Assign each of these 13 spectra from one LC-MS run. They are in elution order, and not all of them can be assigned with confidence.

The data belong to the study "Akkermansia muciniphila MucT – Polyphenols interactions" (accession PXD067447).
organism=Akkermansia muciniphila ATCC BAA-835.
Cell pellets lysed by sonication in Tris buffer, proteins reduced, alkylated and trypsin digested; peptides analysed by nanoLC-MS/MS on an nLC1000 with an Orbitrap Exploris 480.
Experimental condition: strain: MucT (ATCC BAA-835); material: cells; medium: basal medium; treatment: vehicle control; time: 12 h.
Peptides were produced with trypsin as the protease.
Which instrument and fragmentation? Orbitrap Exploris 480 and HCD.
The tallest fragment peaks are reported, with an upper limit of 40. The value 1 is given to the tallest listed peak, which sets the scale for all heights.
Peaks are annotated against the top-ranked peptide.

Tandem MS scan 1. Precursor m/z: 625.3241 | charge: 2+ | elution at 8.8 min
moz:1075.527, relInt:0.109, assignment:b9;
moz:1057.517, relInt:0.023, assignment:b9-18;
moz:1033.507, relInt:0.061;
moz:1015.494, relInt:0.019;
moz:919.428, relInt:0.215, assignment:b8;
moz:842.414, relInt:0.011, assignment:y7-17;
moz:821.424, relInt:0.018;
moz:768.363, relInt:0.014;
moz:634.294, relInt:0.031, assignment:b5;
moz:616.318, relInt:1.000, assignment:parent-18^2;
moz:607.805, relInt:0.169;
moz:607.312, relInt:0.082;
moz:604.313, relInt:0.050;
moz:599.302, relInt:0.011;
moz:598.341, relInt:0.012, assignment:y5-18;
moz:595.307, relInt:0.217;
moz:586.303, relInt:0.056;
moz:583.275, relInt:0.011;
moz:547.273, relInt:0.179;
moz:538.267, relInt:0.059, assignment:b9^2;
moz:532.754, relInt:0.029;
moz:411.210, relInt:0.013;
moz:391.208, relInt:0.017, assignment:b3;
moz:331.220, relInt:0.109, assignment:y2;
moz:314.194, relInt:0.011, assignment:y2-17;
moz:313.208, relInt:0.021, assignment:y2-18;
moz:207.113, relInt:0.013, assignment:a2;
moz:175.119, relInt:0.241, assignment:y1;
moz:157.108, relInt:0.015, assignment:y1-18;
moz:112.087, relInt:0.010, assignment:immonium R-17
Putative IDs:
1. SFRNEGIDRR | 90%
Modifications: none; Mass error: +1.1 ppm; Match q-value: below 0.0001; Source protein: Lysine--tRNA ligase (lysS, B2UQ97)

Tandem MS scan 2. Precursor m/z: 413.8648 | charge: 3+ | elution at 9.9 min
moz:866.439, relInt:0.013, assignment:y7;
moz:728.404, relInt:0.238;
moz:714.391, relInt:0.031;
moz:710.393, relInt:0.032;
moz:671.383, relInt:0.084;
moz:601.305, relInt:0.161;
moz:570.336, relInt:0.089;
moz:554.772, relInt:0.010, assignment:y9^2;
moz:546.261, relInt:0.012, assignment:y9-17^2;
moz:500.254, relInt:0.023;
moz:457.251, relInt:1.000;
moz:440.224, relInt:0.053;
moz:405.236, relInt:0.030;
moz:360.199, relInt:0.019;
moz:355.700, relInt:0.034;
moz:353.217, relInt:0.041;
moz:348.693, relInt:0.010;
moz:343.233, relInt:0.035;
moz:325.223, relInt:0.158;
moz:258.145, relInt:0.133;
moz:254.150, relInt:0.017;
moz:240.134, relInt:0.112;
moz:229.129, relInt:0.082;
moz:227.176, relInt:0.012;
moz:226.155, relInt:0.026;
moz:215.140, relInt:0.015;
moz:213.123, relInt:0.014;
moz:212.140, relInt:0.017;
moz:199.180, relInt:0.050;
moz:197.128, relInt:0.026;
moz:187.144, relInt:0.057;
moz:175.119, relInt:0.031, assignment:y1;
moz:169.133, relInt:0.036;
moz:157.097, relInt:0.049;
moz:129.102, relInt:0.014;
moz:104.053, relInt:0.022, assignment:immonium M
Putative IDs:
1. MNQSFEKAER | 90%
Modifications: none; Mass error: +1.0 ppm; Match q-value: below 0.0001; Source protein: 3-methyl-2-oxobutanoate hydroxymethyltransferase (panB, B2UME9)
Likely co-fragmented peptide: VGTIPANR (2+), giving b2 157.097, b3 258.145, y3 360.199, y4 457.251, y5 570.336, y6 671.383, y7 728.404

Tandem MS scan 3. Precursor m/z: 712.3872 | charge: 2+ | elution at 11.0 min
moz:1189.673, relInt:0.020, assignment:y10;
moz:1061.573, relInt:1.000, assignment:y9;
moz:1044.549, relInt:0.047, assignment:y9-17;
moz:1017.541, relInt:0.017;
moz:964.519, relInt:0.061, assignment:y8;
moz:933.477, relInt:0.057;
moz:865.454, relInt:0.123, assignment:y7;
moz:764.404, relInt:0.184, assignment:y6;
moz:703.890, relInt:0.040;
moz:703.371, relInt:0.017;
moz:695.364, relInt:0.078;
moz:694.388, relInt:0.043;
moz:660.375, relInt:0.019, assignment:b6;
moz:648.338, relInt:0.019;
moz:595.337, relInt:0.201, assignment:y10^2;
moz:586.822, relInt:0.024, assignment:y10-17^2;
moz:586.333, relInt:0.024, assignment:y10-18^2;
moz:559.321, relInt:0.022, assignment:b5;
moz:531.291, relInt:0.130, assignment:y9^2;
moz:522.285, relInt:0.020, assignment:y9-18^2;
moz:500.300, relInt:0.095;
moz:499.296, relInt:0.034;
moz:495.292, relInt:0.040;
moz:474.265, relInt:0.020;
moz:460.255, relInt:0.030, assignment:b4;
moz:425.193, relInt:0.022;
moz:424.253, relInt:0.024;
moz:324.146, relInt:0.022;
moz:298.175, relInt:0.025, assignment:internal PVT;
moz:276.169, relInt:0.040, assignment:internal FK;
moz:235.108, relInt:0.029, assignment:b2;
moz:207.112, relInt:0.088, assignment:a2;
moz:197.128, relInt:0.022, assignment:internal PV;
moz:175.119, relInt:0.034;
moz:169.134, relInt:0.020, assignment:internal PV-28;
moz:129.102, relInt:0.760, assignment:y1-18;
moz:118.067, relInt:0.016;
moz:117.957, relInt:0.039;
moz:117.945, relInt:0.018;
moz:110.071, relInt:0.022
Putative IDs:
1. SFKPVTPSNRYK | 90%
Modifications: none; Mass error: -1.5 ppm; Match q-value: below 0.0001; Source protein: Large ribosomal subunit protein uL2 (rplB, B2UMT7)

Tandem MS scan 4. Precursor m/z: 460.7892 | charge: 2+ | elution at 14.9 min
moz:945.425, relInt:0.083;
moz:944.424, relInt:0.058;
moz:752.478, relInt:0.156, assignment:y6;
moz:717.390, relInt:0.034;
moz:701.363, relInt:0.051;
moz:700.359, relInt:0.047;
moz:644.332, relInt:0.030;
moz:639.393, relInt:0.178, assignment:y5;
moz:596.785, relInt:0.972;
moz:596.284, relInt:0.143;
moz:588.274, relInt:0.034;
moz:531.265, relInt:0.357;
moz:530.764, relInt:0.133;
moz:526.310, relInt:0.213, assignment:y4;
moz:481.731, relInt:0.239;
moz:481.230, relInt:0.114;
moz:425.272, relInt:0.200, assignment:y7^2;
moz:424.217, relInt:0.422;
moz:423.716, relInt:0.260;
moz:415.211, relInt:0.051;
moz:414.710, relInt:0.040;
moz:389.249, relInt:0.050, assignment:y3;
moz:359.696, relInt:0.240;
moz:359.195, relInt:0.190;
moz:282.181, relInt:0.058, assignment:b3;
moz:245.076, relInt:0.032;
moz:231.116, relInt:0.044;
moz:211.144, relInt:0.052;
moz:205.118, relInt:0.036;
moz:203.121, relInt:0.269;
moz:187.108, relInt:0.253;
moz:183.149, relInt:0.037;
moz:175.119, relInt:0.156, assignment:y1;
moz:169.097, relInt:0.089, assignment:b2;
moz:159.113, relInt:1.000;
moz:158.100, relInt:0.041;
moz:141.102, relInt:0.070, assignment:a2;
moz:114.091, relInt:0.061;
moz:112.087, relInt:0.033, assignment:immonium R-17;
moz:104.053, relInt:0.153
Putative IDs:
1. APLIHTIR | 99%
Modifications: none; Mass error: +3.8 ppm; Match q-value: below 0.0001; Source protein: 1-deoxy-D-xylulose-5-phosphate synthase (dxs, B2UMV1)

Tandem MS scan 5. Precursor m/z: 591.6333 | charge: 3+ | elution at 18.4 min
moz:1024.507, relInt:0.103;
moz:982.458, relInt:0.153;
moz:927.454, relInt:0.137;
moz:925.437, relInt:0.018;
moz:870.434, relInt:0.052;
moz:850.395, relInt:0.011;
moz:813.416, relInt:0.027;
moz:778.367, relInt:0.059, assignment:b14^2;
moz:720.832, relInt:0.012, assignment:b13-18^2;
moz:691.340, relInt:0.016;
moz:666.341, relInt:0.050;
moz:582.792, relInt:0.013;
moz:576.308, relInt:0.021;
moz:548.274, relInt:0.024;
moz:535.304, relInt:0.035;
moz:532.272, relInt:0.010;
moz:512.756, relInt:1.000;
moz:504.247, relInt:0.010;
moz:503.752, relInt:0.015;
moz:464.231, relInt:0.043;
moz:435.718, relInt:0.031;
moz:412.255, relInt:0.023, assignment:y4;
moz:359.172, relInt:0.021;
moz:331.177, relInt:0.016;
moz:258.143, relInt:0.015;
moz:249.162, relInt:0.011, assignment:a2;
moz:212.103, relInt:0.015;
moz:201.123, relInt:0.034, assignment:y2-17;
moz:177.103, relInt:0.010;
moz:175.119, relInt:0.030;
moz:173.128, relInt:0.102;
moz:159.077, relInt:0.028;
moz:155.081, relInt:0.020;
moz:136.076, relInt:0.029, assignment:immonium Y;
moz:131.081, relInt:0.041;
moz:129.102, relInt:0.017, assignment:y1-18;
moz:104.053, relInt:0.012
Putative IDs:
1. YLDKNPGGYCHIPPAK | 60%
Likely co-fragmented peptide: SAPGGFMTMKR (2+), giving b2 159.077, y1 175.119, y4 535.304, y5 666.341, y6 813.416, y7 870.434, y8 927.454, y9 1024.507

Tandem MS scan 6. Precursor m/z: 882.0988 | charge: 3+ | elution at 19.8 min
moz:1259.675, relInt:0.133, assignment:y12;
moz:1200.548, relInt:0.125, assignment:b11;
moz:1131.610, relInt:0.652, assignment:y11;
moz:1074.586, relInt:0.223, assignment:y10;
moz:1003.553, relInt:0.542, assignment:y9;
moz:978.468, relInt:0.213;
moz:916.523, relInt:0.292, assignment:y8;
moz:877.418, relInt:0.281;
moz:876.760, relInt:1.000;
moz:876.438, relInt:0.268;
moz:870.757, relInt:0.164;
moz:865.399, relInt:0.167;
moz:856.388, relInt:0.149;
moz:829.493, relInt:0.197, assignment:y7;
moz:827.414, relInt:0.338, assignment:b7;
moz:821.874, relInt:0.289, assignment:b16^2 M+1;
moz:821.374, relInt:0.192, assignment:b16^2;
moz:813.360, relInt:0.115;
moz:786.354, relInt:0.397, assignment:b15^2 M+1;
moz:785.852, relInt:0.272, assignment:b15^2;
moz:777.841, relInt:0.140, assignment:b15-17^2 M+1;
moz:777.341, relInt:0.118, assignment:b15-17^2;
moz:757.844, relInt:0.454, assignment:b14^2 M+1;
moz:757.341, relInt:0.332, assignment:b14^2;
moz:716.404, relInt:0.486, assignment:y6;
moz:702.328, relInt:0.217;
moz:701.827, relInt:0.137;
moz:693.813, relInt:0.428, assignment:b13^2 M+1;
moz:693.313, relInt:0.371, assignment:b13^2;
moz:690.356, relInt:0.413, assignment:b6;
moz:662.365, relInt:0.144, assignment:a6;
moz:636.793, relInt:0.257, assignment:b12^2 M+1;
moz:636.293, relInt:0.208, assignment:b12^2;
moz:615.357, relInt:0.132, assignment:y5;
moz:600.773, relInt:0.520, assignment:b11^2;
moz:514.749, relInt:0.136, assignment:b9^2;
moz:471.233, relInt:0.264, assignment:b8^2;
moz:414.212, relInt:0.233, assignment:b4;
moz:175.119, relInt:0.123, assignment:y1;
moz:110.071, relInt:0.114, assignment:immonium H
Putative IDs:
1. AGREYIHNSGDANQGASSITQQLAR | 99%
Modifications: none; Mass error: -0.1 ppm; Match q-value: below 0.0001; Source protein: Glycosyl transferase family 51 (Amuc_2122, B2UPQ3)

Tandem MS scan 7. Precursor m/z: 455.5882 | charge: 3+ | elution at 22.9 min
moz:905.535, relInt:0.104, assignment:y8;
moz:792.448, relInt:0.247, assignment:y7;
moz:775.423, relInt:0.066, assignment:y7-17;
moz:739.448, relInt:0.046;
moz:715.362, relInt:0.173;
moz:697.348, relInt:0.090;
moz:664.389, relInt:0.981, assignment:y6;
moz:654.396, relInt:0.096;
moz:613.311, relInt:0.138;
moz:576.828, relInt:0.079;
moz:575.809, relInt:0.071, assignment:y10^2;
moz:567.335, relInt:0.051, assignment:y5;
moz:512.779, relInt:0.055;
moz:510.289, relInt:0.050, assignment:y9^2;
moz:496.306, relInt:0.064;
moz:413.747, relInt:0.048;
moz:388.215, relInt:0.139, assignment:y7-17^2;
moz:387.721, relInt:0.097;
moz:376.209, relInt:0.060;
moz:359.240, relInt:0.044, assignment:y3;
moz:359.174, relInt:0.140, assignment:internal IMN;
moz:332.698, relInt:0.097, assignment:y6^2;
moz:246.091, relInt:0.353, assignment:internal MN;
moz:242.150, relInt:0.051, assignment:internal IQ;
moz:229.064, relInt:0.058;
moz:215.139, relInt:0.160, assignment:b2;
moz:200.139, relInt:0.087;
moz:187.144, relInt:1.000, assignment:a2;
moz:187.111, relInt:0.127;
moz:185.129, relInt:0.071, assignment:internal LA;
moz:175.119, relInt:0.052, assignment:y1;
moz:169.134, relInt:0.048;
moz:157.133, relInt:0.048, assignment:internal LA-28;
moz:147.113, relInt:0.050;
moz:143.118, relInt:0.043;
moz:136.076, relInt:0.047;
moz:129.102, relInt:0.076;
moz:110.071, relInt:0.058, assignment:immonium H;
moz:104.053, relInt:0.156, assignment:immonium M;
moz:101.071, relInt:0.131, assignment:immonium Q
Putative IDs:
1. TIMNIQPAHLAR | 99%
Modifications: none; Mass error: +2.4 ppm; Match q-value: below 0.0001; Source protein: ATP:guanido phosphotransferase (Amuc_0058, B2ULB5)

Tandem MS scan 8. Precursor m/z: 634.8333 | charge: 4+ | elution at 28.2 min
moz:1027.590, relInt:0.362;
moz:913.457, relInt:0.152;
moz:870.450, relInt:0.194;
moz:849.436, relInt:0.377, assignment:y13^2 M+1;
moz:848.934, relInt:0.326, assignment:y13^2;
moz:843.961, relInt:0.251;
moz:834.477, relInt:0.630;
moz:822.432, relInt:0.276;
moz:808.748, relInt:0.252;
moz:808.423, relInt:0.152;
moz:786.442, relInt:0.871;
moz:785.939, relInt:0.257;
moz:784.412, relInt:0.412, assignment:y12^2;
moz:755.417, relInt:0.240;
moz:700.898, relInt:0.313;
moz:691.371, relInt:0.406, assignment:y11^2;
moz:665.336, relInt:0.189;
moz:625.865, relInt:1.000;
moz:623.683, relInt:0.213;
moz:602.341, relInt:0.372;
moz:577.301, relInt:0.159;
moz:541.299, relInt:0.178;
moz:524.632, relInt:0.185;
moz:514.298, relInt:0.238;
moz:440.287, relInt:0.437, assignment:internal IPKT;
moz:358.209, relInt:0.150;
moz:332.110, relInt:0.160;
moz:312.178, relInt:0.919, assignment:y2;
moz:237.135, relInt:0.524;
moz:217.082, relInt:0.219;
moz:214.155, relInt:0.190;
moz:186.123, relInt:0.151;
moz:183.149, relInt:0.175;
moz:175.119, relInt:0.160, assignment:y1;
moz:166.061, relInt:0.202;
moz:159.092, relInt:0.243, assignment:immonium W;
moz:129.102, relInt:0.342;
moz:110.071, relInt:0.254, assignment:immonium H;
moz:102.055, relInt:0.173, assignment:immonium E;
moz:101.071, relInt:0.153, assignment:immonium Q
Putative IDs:
1. IGKEGNLQEWMIDRIPKTDHR | 90%
Modifications: none; Mass error: +1.0 ppm; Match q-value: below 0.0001; Source protein: Glycosyl hydrolase (Amuc_1120, B2UR61)

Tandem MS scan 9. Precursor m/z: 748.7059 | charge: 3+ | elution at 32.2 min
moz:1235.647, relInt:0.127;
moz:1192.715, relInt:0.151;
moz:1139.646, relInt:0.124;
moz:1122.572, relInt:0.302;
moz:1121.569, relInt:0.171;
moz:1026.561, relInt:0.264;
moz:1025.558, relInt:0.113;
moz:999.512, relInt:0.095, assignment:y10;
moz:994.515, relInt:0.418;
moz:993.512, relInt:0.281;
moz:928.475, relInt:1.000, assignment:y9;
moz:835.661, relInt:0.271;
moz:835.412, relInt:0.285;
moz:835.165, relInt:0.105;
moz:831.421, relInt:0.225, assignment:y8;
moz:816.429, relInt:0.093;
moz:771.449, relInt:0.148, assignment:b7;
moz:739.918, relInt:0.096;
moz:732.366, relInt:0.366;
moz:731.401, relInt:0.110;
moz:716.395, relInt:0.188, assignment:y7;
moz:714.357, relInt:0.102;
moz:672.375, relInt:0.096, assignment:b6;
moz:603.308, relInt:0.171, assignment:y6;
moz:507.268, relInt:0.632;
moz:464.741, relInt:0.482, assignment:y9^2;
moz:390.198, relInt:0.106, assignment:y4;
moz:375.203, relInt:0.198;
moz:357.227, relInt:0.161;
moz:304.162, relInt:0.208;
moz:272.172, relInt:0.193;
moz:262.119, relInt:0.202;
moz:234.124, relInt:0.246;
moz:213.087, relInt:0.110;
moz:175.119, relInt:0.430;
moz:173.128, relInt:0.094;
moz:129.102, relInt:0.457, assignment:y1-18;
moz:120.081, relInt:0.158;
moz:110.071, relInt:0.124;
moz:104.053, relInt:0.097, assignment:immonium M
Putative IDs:
1. MKIALDVMGGDNAPDINVDGAK | 90%
Modifications: none; Mass error: +1.5 ppm; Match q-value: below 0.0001; Source protein: Phosphate acyltransferase (plsX, B2UMF9)

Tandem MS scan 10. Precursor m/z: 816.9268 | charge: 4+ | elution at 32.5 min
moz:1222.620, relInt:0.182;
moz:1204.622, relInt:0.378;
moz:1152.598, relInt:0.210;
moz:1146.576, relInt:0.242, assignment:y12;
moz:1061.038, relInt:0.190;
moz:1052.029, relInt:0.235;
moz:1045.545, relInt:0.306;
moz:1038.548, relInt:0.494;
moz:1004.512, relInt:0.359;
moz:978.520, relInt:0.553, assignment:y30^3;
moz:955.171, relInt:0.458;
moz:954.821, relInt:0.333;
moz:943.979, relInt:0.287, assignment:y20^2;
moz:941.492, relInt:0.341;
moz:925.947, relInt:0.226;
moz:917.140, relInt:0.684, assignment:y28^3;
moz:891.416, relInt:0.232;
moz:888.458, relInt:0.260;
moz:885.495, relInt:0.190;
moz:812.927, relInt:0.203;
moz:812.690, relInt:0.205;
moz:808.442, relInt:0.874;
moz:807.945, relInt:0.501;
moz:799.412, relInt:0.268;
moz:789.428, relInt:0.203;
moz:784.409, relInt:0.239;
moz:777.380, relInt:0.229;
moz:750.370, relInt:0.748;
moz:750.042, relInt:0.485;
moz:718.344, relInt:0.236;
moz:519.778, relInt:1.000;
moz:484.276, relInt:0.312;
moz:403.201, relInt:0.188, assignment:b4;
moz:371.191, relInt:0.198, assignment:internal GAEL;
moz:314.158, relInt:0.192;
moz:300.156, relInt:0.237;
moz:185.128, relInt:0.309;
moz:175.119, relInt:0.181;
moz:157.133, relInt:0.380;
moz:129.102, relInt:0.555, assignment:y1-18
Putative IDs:
1. MSIALSSFGKDLKGEAGAELIGDKANADTIGGK | 60%

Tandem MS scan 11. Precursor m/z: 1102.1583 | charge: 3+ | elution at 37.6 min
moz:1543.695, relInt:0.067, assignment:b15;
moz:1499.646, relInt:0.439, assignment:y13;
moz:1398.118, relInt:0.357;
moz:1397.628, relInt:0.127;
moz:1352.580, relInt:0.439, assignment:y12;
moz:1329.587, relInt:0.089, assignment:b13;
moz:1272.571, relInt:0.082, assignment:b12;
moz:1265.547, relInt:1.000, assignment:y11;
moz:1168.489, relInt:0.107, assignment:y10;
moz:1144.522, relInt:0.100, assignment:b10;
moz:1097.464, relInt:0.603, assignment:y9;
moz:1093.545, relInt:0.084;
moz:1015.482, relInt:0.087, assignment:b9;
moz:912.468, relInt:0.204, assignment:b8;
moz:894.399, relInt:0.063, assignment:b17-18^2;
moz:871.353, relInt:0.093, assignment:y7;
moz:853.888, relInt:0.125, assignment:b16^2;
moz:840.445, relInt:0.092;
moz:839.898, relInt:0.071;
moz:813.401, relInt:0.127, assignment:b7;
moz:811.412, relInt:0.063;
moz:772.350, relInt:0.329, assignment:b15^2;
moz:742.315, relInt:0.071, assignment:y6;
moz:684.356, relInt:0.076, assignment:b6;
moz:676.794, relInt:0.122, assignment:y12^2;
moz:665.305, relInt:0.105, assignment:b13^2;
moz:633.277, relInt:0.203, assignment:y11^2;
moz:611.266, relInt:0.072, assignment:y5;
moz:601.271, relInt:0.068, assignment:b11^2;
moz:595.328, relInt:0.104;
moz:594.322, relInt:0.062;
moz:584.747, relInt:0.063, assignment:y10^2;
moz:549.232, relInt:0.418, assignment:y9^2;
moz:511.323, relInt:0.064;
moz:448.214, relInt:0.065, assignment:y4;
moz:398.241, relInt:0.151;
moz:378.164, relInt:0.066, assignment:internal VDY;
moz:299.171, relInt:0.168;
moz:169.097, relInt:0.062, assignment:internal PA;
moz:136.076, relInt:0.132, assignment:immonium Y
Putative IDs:
1. TPEKDLEVCEGAGVDYVFSPAPEEMYSGER | 99%
Modifications: none; Mass error: -1.7 ppm; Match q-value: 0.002; Source protein: Pantothenate synthetase (panC, B2UND0)

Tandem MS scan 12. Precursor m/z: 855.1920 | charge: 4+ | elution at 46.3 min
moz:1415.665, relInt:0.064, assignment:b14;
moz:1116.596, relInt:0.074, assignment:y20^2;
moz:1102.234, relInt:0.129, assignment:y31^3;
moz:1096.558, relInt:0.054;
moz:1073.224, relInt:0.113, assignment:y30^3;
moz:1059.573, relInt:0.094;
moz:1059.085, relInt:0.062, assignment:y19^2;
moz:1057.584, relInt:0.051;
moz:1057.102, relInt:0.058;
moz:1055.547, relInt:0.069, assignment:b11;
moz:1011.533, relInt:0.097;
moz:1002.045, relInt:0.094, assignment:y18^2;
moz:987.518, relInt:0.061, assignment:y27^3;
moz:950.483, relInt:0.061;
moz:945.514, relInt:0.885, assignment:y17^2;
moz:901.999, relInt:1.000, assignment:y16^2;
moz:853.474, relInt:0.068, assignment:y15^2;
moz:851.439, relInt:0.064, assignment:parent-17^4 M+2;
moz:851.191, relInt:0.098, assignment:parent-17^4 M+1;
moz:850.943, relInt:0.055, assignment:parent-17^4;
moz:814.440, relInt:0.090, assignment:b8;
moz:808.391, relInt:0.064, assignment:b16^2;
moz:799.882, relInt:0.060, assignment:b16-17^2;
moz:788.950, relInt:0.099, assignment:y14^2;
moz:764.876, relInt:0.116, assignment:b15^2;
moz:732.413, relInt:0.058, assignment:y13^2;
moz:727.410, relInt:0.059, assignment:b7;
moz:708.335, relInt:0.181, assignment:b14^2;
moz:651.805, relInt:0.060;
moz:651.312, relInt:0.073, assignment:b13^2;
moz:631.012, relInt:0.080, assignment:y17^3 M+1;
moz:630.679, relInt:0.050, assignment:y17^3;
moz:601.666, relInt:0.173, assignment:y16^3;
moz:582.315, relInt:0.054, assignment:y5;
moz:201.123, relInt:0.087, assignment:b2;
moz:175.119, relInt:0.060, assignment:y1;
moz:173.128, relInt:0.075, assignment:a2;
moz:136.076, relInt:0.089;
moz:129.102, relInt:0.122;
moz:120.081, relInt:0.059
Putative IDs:
1. LSGEALRSPGSMDNISPEIVARIAEEIAQAHR | 99%
Modifications: none; Mass error: -2.4 ppm; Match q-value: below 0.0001; Source protein: Uridylate kinase (pyrH, B2UKM0)

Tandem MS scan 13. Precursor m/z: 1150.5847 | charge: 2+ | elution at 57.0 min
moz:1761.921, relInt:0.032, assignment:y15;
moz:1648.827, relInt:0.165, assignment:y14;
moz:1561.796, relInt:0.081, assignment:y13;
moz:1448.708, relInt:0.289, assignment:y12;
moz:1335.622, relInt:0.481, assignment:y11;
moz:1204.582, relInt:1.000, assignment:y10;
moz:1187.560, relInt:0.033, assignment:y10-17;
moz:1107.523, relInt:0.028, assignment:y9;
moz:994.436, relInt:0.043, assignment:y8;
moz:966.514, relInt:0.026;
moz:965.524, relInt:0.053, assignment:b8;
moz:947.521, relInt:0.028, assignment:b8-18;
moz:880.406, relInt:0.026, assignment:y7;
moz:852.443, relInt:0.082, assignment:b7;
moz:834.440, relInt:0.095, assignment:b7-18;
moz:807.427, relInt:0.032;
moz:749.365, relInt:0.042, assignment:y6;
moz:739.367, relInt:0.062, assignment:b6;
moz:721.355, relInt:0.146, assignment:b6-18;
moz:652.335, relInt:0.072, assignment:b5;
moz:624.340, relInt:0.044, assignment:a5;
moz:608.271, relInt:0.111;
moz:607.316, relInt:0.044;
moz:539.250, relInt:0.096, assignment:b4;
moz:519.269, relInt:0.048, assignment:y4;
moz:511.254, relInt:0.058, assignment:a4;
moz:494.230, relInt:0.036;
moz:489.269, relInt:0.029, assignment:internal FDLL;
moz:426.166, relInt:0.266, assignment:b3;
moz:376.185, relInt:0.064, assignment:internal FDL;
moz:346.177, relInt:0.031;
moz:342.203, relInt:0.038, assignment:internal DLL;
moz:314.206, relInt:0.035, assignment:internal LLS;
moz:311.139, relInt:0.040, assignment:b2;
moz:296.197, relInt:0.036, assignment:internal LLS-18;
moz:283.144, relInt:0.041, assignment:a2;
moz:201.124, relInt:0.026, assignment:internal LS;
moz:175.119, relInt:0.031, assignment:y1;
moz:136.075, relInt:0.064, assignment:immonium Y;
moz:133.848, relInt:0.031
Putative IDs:
1. YFDLLSLLMPLNMTEMNVR | 99%
Modifications: none; Mass error: +5.8 ppm; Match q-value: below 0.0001; Source protein: inorganic diphosphatase (Amuc_1225, B2URG5)